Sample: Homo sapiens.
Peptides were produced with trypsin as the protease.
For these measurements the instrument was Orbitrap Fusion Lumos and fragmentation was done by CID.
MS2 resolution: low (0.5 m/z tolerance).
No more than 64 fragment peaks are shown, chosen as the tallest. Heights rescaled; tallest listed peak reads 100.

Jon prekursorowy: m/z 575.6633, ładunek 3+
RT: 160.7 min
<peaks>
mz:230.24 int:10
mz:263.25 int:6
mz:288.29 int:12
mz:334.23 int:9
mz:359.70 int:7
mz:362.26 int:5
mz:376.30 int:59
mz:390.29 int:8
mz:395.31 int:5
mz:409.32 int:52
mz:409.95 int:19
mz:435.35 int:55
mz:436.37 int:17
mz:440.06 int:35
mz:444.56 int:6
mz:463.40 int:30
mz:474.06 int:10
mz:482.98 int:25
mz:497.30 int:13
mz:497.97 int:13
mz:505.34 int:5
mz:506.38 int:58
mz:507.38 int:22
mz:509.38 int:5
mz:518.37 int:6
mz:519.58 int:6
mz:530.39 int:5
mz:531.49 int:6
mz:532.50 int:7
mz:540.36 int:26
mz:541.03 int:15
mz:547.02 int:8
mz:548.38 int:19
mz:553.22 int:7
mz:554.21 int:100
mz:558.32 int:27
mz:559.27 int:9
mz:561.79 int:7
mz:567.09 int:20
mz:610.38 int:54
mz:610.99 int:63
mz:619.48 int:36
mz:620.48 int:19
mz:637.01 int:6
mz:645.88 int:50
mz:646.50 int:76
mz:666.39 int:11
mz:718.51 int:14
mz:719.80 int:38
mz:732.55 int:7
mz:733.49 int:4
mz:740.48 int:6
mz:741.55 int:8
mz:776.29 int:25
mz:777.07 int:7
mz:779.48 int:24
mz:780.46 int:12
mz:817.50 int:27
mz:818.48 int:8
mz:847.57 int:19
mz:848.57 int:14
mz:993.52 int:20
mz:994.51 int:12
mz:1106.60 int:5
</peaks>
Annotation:
- 288.29: y2
- 435.35: y3
- 506.38: y4
- 619.48: y5
- 732.55: y6
- 847.57: y7
- 474.06: y8++
- 530.39: y9++
- 666.39: b4
- 779.48: b5
- 390.29: b5++
- 440.06: b6++
- 993.52: b7
- 497.30: b7++
- 1106.60: b8
- 554.21: b8++
- 610.38: b9++
- 645.88: b10++
- 719.80: b11++
- 776.29: b12++
- 637.01: b10-H2O++
- 436.37: y3 isotope
- 507.38: y4 isotope
- 620.48: y5 isotope
- 780.46: b5 isotope
- 994.51: b7 isotope
Leading candidate: [+229.1629]-ASDYLVDLIAFLR
ID confidence: probable
Competing matches: none in contention
Monoisotopic mass: 1723.9712 Da
Mass error: -1.8 ppm
Protein's organism: Homo sapiens